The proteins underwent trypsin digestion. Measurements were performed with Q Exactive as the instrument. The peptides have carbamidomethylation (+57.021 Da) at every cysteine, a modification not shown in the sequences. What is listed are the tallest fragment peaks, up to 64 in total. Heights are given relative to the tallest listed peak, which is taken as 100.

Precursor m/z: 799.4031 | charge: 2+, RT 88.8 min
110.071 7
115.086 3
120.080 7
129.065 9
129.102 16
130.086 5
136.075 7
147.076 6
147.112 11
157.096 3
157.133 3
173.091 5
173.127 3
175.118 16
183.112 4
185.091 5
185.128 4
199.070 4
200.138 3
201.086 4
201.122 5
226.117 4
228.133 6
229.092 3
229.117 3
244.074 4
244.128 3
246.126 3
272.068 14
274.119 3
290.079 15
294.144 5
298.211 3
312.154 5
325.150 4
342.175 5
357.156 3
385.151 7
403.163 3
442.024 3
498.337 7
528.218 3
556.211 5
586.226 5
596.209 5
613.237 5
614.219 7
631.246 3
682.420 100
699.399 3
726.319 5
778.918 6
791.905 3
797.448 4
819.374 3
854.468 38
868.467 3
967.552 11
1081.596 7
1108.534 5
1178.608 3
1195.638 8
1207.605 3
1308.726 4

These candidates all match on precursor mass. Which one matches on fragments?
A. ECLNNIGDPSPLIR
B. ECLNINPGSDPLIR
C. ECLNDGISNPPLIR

A, which is ECLNNIGDPSPLIR. How many b and y ions does each candidate match? 12 for A, 8 for B and 7 for C.

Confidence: confident
Fragment annotation: {"682.420": "y6", "854.468": "y8", "175.118": "y1", "290.079": "b2", "272.068": "b2-H2O", "967.552": "y9", "1195.638": "y11", "1081.596": "y10", "498.337": "y4", "614.219": "b5-NH3", "385.151": "b3-H2O", "228.133": "internal-LN", "613.237": "b5-H2O", "726.319": "b6-H2O", "185.091": "internal-PS", "342.175": "internal-LNN", "797.448": "y7", "1308.726": "y12", "229.092": "internal-NN", "631.246": "b5", "200.138": "internal-LN-CO", "157.096": "internal-PS-CO", "403.163": "b3", "274.119": "internal-CL", "1178.608": "y11-NH3", "246.126": "internal-CL-CO"}